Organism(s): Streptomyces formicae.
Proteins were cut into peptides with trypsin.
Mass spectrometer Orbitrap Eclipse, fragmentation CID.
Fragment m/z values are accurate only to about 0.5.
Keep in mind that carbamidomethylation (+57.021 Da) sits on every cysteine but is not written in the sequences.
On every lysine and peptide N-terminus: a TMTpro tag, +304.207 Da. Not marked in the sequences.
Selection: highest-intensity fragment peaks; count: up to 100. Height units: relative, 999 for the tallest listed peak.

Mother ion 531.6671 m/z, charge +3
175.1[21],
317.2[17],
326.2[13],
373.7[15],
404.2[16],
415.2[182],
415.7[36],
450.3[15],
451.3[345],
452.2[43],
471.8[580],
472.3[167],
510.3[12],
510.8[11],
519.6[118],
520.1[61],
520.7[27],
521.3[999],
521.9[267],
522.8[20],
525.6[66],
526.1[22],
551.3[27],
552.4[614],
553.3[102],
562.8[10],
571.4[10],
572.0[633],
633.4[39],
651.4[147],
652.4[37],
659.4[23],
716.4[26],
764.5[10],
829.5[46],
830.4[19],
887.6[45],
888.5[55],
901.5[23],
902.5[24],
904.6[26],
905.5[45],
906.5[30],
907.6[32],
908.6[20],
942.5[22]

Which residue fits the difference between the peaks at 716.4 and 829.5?
Observed 113.1, residue mass 113.1, matched to leucine or isoleucine (L/I).

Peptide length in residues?
The peptide is 10 residues long.

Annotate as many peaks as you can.
y_1 451.3 | y_2 552.4 | y_3 651.4 | b_5 716.4 | b_6 829.5 | b_7 942.5 | b_7++ 471.8 | b_8++ 521.3 | b_9++ 572.0 | y_3-H2O 633.4 | b_6++ or b_2-H2O 415.2 | y_1 iso1 452.2 | y_2 iso1 553.3 | y_3 iso1 652.4 | b_6 iso1 830.4

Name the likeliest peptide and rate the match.
- GAGPELLVTK (99%)

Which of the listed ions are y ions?
y1, y2 and y3.